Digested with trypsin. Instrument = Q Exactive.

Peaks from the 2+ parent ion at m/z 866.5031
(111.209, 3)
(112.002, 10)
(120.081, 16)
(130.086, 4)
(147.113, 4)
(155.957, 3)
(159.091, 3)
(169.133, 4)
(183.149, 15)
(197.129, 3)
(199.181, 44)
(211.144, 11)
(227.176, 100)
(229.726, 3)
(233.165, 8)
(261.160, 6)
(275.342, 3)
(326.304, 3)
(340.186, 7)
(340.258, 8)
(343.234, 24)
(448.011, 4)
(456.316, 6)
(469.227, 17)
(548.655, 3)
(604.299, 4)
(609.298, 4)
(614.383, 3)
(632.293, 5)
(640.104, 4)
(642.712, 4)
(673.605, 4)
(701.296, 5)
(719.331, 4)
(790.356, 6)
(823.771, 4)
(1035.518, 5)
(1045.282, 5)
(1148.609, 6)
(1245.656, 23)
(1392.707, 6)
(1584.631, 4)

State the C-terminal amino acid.
It is lysine (K).

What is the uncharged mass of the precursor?
Taking the proton mass 1.00728 off the m/z and then multiplying by 2 gives 1730.992 Da.

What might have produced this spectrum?
ILIFPLEEYSALPVK
Posterior probability: 0.99

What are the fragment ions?
147.113 = y1, 343.234 = y3, 456.316 = y4, 614.383 = y6, 1035.518 = y9, 1148.609 = y10, 1245.656 = y11, 227.176 = b2, 340.258 = b3, 130.086 = y1-17, 199.181 = a2, 169.133 = PV-28 internal, 183.149 = PL-28 internal, 197.129 = PV internal, 211.144 = PL internal, 233.165 = IF-28 internal, 261.160 = IF internal, 340.186 = PLE internal, 469.227 = PLEE internal, 632.293 = PLEEY internal, 120.081 = immonium F